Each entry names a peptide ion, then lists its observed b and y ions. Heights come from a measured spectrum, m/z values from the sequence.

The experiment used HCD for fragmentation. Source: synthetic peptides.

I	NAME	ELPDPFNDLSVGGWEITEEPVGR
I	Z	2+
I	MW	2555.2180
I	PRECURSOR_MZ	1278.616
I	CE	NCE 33
mz|norm. int.|Ion
175.119|239|y1
232.140|99|y2
243.134|201|b2
428.262|585|y4
557.304|122|y5
686.347|130|y6
787.394|229|y7
900.479|212|y8
1029.521|275|y9
1157.553|128|y21(2+)
1215.600|221|y10
1272.622|146|y11
1329.643|999|y12
1428.712|305|y13
1515.744|484|y14
1628.828|139|y15
//

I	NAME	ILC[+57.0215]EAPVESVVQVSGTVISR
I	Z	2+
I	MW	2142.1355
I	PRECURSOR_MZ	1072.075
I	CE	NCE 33
mz|norm. int.|Ion
175.119|110|y1
227.175|97|b2
262.151|62|y2
375.235|42|y3
387.206|103|b3
474.303|47|y4
516.249|58|b4
587.286|69|b5
632.373|79|y6
684.339|38|b6
719.405|194|y7
818.473|147|y8
946.532|242|y9
1045.600|289|y10
1144.668|81|y11
1231.700|242|y12
1360.743|204|y13
1459.812|48|y14
1556.864|999|y15
1627.901|155|y16
1756.944|37|y17
//

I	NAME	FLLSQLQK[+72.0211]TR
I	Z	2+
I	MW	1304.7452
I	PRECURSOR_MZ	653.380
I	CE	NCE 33
mz|norm. int.|Ion
175.119|133|y1
261.160|556|b2
276.167|94|y2
359.216|18|y5(2+)
374.244|97|b3
461.276|20|b4
466.762|12|y7(2+)
476.283|140|y3
589.334|17|b5
604.341|306|y4
717.425|379|y5
845.484|280|y6
932.516|999|y7
1045.600|758|y8
1158.684|42|y9
//

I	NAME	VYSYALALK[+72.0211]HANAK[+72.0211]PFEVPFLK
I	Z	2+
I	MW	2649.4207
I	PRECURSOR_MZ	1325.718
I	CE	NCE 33
mz|norm. int.|Ion
147.113|105|y1
260.197|305|y2
263.139|93|b2
350.171|88|b3
407.265|81|y3
504.318|999|y4
584.271|63|b5
603.386|140|y5
697.356|60|b6
732.429|30|y6
768.393|75|b7
879.497|21|y7
881.477|55|b8
976.550|270|y8
977.543|106|y16(2+)
1081.593|35|b9
1176.666|30|y9
1218.652|102|b10
1289.689|96|b11
1361.746|34|y11
1403.732|67|b12
1432.783|58|y12
1474.769|164|b13
1569.842|99|y13
1674.885|218|b14
1769.958|38|y14
//

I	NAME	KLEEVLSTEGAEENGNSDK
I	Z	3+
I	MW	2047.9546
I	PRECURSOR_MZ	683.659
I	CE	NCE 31
mz|norm. int.|Ion
147.113|802|y1
175.090|24|y3(2+)
242.186|119|b2
262.140|215|y2
349.172|564|y3
356.716|153|b6(2+)
371.229|177|b3
382.164|76|y7(2+)
463.215|212|y4
500.271|188|b4
515.277|30|b9(2+)
520.236|999|y5
543.787|33|b10(2+)
575.236|227|y11(2+)
579.306|46|b11(2+)
599.340|858|b5
712.424|947|b6
763.322|20|y7
799.456|465|b7
894.418|521|b17(2+)
900.504|353|b8
1029.546|222|b9
1086.568|578|b10
1149.465|36|y11
1157.605|185|b11
1286.647|38|b12
//

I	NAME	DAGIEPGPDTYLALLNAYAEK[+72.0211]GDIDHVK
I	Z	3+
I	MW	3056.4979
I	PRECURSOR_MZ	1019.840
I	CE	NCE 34
mz|norm. int.|Ion
147.113|31|y1
187.071|301|b2
244.093|999|b3
246.181|40|y2
357.177|295|b4
383.240|201|y3
486.219|112|b5
492.261|15|y8(2+)
498.267|125|y4
592.301|15|y10(2+)
611.351|141|y5
673.833|21|y11(2+)
709.352|15|y12(2+)
766.373|27|y13(2+)
783.400|265|y7
822.915|12|y14(2+)
914.976|14|y16(2+)
971.518|18|y17(2+)
983.516|201|y8
1112.558|189|y9
1116.484|23|b11
1166.571|23|b22(2+)
1183.595|338|y10
1209.613|26|y21(2+)
1229.568|13|b12
1286.650|132|y23(2+)
1300.606|35|b13
1346.659|238|y11
1413.690|15|b14
1417.696|150|y12
1531.739|287|y13
1644.823|197|y14
1757.907|119|y15
1828.944|111|y16
1942.028|51|y17
//

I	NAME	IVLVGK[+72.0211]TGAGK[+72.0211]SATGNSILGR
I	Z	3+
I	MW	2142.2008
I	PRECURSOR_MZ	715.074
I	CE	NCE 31
mz|norm. int.|Ion
175.119|303|y1
213.160|906|b2
232.140|397|y2
326.244|516|b3
345.224|283|y3
392.252|5|b7(2+)
409.230|69|y8(2+)
425.312|115|b4
444.749|18|y9(2+)
456.282|19|b9(2+)
458.309|196|y4
482.334|18|b5
545.341|254|y5
584.850|30|b11(2+)
588.323|39|y11(2+)
628.366|44|b12(2+)
659.383|216|y6
682.450|56|b6
716.405|999|y7
731.386|335|y15(2+)
783.497|36|b7
817.453|770|y8
840.519|31|b8
859.955|11|y17(2+)
888.490|348|y9
911.556|71|b9
956.541|29|b19(2+)
968.578|59|b10
975.522|659|y10
1175.638|15|y11
1232.659|39|y12
1303.696|10|y13
1360.718|23|y14
1461.766|56|y15
1685.907|19|b17
//

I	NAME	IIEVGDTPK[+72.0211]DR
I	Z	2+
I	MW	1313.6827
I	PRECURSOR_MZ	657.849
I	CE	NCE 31
mz|norm. int.|Ion
175.119|362|y1
227.175|999|b2
290.146|59|y2
344.685|13|y5(2+)
356.218|669|b3
430.709|5|y7(2+)
455.286|34|b4
480.243|16|y8(2+)
490.262|38|y3
513.279|15|b9(2+)
587.315|516|y4
627.335|17|b6
688.362|537|y5
728.383|37|b7
803.389|189|y6
860.411|906|y7
959.479|546|y8
1088.522|777|y9
1201.606|57|y10
//

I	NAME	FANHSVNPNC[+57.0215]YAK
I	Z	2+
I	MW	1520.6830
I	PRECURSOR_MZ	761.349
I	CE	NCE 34
mz|norm. int.|Ion
147.113|671|y1
218.150|367|y2
219.113|201|b2
333.156|109|b3
381.213|150|y3
470.215|200|b4
491.230|171|b9(2+)
541.244|311|y4
557.247|318|b5
571.246|181|b10(2+)
595.275|250|y10(2+)
652.296|83|y11(2+)
655.287|94|y5
656.315|89|b6
752.340|999|y6
770.358|494|b7
866.383|433|y7
965.451|305|y8
981.454|122|b9
1052.483|571|y9
1189.542|137|y10
//

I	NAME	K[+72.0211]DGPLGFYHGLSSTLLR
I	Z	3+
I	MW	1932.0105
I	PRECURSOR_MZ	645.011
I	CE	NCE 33
mz|norm. int.|Ion
175.119|249|y1
288.203|61|y2
316.150|280|b2
373.172|170|b3
492.285|302|y9(2+)
589.367|67|y5
647.351|98|y11(2+)
675.862|283|y12(2+)
676.399|195|y6
732.404|66|y13(2+)
780.930|245|y14(2+)
789.483|120|y7
809.441|575|y15(2+)
846.504|999|y8
866.954|178|y16(2+)
983.563|527|y9
1146.627|273|y10
1293.695|85|y11
1350.716|132|y12
//

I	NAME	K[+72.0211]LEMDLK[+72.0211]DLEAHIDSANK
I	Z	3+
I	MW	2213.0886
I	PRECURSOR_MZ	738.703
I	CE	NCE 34
mz|norm. int.|Ion
147.113|529|y1
261.156|364|y2
314.207|999|b2
332.193|104|y3
419.225|434|y4
428.220|72|y8(2+)
443.250|906|b3
534.252|565|y5
549.283|107|y10(2+)
574.291|105|b4
647.336|458|y6
689.317|261|b5
706.854|253|y12(2+)
763.396|164|y13(2+)
784.387|645|b12(2+)
784.395|645|y7
820.910|160|y14(2+)
855.432|604|y8
886.430|128|y15(2+)
941.959|70|b15(2+)
950.951|85|y16(2+)
984.474|501|y9
1097.559|332|y10
1117.545|115|b8
1212.585|852|y11
1412.702|447|y12
1640.813|99|y14
//

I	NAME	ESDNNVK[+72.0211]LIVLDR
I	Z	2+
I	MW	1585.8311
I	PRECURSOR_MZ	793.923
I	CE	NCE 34
mz|norm. int.|Ion
175.119|402|y1
217.082|61|b2
290.146|108|y2
332.109|17|b3
403.230|237|y3
446.152|18|b4
502.298|428|y4
560.195|32|b5
615.382|361|y5
659.263|24|b6
728.466|600|y6
928.583|999|y7
1027.651|290|y8
1141.694|148|y9
1255.737|57|y10
1370.764|46|y11
//